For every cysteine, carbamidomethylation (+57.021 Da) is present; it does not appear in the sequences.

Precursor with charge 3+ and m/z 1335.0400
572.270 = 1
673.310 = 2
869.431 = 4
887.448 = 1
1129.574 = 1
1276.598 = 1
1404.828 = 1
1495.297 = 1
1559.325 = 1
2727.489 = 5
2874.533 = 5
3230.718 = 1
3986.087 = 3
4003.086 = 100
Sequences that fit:
1. GTEAAAATTIEIM[+15.9949]PM[+15.9949]SLPDTVILNRPFLVLIVEDTTK (0.60)
Peak identities:
572.270 = 1 b7
673.310 = 2 b8
869.431 = 4 b10-H2O
887.448 = 1 b10
1129.574 = 1 b12
1276.598 = 1 b13
1404.828 = 1 n/a
1495.297 = 1 n/a
1559.325 = 1 n/a
2727.489 = 5 y24
2874.533 = 5 y25
3230.718 = 1 n/a
3986.087 = 3 n/a
4003.086 = 100 prec

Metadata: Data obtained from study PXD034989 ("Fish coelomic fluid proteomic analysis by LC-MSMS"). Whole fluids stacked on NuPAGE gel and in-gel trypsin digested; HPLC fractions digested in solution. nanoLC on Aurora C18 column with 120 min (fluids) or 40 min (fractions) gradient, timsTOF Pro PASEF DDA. Proteolytic enzyme: trypsin. Analysis was carried out on timsTOF Pro.